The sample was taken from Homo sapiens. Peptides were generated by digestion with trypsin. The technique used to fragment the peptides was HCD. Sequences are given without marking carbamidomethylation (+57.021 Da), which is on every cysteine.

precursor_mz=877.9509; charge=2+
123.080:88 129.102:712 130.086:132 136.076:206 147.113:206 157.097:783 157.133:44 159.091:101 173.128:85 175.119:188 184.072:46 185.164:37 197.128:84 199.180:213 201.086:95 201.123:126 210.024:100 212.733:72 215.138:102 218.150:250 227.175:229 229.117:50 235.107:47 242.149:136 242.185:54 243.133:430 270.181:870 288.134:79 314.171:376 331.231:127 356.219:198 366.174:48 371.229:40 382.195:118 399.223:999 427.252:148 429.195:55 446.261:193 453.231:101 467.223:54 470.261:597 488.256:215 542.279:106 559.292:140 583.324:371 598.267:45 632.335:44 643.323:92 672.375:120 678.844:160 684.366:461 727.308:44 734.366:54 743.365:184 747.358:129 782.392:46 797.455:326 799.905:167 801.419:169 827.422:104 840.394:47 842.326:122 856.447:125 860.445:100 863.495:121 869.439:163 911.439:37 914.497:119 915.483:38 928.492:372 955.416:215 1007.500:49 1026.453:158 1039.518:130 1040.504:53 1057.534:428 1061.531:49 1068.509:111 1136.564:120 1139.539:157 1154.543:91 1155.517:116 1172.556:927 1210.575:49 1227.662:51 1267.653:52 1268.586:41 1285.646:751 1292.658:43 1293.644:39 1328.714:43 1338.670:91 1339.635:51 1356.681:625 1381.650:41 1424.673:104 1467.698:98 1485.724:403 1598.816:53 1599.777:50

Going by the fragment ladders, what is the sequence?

Precursor record: m/z 877.9509 | charge 2+ | neutral mass 1753.887 Da.

y ladder, starting at 19.018 for water plus a proton, read from the C-terminus:
y1 147.113: +128.095 = K
y2 218.150: +71.037 = A
y3 331.231: +113.081 = L/I
y4 446.261: +115.030 = D
y5 583.324: +137.063 = H
y6 684.366: +101.042 = T
y7 797.455: +113.089 = L/I
y8 928.492: +131.037 = M
y9 1057.534: +129.042 = E
y10 1172.556: +115.022 = D
y11 1285.646: +113.090 = L/I
y12 1356.681: +71.035 = A
y13 1485.724: +129.043 = E
y14 1598.816: +113.092 = L/I
Delta (MH+ - last y): 156.08 = possibly G + V (order not shown)

b ladder, read from the N-terminal end, beginning with a proton (1.007):
b? 157.097: +156.090 = possibly R, or G + V (order not shown)
b? 270.181: +113.084 = L/I
b? 399.223: +129.042 = E
b? 470.261: +71.038 = A
b? 1424.673: +954.412 = a gap, not read here
Whole peptide (MH+, less water) minus the last b ion: 312.21 = tentatively R + R

Together the steps give {156.090}LEALDEMLTHDLAK, with each open stretch written as its mass. Each L may be isoleucine.

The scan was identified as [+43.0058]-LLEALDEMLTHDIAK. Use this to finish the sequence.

156.090: [+43.0058]-L, 156.090 by calculation
Total: 1753.892 Da calculated, 1753.887 Da from the precursor.

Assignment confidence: near certain, 99%
Peak assignments: y(1)+ +K at 147.11, y(2)+ +A at 218.15, y(3)+ +I at 331.23, y(4)+ +D at 446.26, y(5)+ +H at 583.32, y(6)+ +T at 684.37, y(7)+ +L at 797.46, y(8)+ +M at 928.49, y(9)+ +E at 1057.53, y(10)+ +D at 1172.56, y(11)+ +L at 1285.65, y(11)++ at 643.32, y(12)+ +A at 1356.68, y(12)++ at 678.84, y(13)+ +E at 1485.72, y(13)++ at 743.37, y(14)+ +L at 1598.82, y(14)++ at 799.91, b(1)+ +[+43.0058]-L at 157.10, b(2)+ +L at 270.18, b(3)+ +E at 399.22, b(4)+ +A at 470.26, b(12)+ at 1424.67, y(1)-NH3+ at 130.09, y(2)-NH3+ at 201.12, y(9)-H2O+ at 1039.52, y(9)-NH3+ at 1040.50, y(10)-H2O+ at 1154.54, y(12)-H2O+ at 1338.67, y(13)-H2O++ at 734.37, a(1)+ at 129.10, a(2)+ at 242.19, a(3)+ at 371.23, p-NH3++ at 869.44, LT-H2O internal at 197.13, EA internal at 201.09, LT internal at 215.14, LD internal at 229.12, LE internal at 243.13, LEA internal at 314.17, HDI internal at 366.17, LEAL internal at 427.25, EALD internal at 429.20, LTHD internal at 467.22